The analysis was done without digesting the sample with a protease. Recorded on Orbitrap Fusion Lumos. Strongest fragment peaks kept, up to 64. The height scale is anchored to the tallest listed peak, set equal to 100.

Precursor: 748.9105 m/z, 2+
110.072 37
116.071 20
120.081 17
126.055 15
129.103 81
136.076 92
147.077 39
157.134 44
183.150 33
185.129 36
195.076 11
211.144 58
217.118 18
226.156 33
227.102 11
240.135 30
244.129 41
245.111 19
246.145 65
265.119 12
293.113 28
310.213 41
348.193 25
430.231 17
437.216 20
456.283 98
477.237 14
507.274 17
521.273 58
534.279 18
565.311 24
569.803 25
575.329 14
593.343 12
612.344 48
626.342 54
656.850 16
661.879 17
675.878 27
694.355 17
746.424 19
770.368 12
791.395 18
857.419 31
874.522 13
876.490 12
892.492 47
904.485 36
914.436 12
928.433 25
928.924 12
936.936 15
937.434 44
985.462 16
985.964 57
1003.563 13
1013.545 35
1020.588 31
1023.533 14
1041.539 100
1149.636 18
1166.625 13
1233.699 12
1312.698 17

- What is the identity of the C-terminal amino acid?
  Glutamine (Q).

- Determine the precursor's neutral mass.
  1495.806 Da [(m/z − 1.00728) × 2].

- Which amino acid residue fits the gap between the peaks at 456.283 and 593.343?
  Spacing 137.060 -> histidine (H), residue mass 137.059.

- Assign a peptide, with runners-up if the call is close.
  ALYEKGELHPLVQ
How sure: 99%

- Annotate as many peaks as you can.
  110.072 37 immonium H
116.071 20 none
120.081 17 none
126.055 15 none
129.103 81 none
136.076 92 immonium Y
147.077 39 y1+
157.134 44 a2+
183.150 33 int(PL-CO)
185.129 36 b2+
195.076 11 none
211.144 58 int(PL)
217.118 18 none
226.156 33 none
227.102 11 none
240.135 30 none
244.129 41 none
245.111 19 none
246.145 65 y2+
265.119 12 int(YE-CO)
293.113 28 int(YE)
310.213 41 int(PLV)
348.193 25 b3+
430.231 17 none
437.216 20 int(GELH)
456.283 98 y4+
477.237 14 b4+
507.274 17 none
521.273 58 b9++
534.279 18 none
565.311 24 none
569.803 25 b10++
575.329 14 none
593.343 12 y5+
612.344 48 none
626.342 54 b11++
656.850 16 y11++
661.879 17 none
675.878 27 b12++
694.355 17 none
746.424 19 none
770.368 12 none
791.395 18 b7+
857.419 31 none
874.522 13 none
876.490 12 a8+
892.492 47 y8+
904.485 36 b8+
914.436 12 none
928.433 25 none
928.924 12 none
936.936 15 none
937.434 44 none
985.462 16 none
985.964 57 none
1003.563 13 y9-NH3+
1013.545 35 a9+
1020.588 31 y9+
1023.533 14 b9-H2O+
1041.539 100 b9+
1149.636 18 y10+
1166.625 13 none
1233.699 12 none
1312.698 17 y11+

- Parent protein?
  Glutaredoxin-2, mitochondrial (LOC103505055, A0A1S4E6Y6), residues 110 to 122.

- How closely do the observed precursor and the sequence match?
  The calculated m/z comes out at 748.9090, for an error of +2.0 ppm.

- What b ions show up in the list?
  b2, b3, b4, b7, b8, b9, b10, b11 and b12.